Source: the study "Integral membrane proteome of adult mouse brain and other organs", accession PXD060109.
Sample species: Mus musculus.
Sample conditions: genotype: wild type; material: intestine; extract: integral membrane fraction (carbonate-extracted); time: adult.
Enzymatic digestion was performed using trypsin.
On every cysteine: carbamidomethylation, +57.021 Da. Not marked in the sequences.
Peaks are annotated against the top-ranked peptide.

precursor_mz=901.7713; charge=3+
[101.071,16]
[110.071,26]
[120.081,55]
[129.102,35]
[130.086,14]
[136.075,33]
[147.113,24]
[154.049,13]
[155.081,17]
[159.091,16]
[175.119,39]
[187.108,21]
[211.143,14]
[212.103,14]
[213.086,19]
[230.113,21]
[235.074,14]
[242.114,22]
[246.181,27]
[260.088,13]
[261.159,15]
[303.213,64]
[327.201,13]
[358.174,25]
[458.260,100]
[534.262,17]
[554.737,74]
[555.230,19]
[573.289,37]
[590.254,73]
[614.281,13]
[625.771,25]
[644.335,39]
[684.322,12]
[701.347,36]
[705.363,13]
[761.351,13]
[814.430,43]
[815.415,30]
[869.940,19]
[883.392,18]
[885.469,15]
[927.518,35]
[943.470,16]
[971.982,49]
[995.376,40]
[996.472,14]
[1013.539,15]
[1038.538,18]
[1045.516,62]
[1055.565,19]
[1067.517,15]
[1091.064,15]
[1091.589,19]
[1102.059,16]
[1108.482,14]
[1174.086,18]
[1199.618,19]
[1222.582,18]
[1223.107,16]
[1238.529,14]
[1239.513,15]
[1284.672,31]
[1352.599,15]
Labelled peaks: 175.12 -> y1, 303.21 -> y2, 644.34 -> y5, 1013.54 -> y8, 1199.62 -> y9, 869.94 -> y14^2, 943.47 -> y15^2, 971.98 -> y16^2, 1045.52 -> y17^2, 1102.06 -> y18^2, 1174.09 -> y20^2, 815.42 -> y21^3, 260.09 -> b3, 614.28 -> b7, 761.35 -> b8, 242.11 -> PGS internal, 101.07 -> Imm-Q, 110.07 -> Imm-H, 120.08 -> Imm-F, 159.09 -> Imm-W
What it could be:
* SGDPGSLFGFSLAMHWQLQPEDKR | near certain
Mods: none | Chemical formula: C121H179N33O36S | Backbone bonds with an ion: 12 of 23 | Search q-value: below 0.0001 | Organism: Mus musculus | Stretches of unproven order: S1-D3, G5-S6, S11-H15, Q17-Q19, P20-D22